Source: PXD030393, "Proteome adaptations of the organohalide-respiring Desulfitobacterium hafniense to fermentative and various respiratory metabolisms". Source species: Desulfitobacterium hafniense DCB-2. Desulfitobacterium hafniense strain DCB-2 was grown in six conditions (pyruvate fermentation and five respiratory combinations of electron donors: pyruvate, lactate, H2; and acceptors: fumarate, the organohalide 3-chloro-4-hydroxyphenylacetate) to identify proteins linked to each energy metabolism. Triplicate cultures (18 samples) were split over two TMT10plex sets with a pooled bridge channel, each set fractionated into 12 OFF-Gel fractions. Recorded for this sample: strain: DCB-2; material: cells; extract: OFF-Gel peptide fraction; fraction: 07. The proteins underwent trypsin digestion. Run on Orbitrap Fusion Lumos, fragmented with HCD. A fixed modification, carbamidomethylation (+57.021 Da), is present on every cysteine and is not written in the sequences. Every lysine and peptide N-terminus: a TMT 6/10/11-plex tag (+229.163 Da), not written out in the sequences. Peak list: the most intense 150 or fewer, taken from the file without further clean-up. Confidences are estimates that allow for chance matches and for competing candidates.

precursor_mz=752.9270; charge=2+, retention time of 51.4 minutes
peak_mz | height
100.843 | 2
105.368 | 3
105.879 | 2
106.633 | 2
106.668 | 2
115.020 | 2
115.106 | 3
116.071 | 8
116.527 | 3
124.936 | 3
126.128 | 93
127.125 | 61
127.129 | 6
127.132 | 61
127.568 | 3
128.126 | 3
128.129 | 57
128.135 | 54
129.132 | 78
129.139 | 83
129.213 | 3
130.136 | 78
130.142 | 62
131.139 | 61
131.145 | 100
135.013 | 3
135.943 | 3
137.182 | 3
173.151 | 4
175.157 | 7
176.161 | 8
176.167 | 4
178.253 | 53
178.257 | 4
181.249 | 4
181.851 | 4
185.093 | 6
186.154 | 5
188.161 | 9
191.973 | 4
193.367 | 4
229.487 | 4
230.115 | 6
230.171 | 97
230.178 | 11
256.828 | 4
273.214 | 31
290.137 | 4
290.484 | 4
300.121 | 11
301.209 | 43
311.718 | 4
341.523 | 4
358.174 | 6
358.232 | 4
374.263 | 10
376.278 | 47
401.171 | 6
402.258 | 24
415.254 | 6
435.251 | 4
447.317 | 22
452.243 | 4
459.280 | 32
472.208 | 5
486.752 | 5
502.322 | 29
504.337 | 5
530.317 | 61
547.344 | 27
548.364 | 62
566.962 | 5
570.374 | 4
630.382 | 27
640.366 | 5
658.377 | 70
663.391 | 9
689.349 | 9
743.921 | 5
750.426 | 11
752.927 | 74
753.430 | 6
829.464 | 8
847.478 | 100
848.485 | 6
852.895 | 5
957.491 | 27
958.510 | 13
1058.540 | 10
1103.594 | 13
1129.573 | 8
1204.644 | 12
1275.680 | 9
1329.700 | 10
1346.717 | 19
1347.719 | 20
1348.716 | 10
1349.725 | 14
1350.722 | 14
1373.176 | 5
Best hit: ATGAQPSDTAK 99%
Modified residues: only the fixed ones; Molecular formula: C58[13C]8H111N15[15N]2O22; Theoretical neutral mass: 1503.8299 Da; Share of listed intensity explained: 82%; Backbone bonds with an ion: 10 of 10; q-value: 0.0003; Protein: Small ribosomal subunit protein bS16 (rpsP, B8FRL6); Species: Desulfitobacterium hafniense; Observed mass: 1503.839 Da; Peptide ends: one end was not made by the enzyme; Order not fixed by the main ion series: none
Assigned peaks:
reporter 126.128
reporter 127.125
reporter 127.129
reporter 127.132
reporter 128.126
reporter 128.129
reporter 128.135
reporter 129.132
reporter 129.139
reporter 130.136
reporter 130.142
reporter 131.139
reporter 131.145
internal PS 185.093
internal TGA 230.115
intact tag 230.171
a1 273.214
internal PSD 300.121
b1 301.209
internal TGAQ 358.174
a2 374.263
y1 376.278
internal PSDT 401.171
b2 402.258
y2 447.317
b3 459.280
internal PSDTA 472.208
a4 502.322
b4 530.317
y3 548.364
a5 630.382
b5-18 640.366
b5 658.377
y4 663.391
precursor-18^2 743.921
y5 750.426
precursor^2 752.927
precursor^2+i 753.430
y6-18 829.464
y6 847.478
y6+i 848.485
b8 957.491
y7-17 958.510
b9 1058.540
y9 1103.594
b10 1129.573
y10 1204.644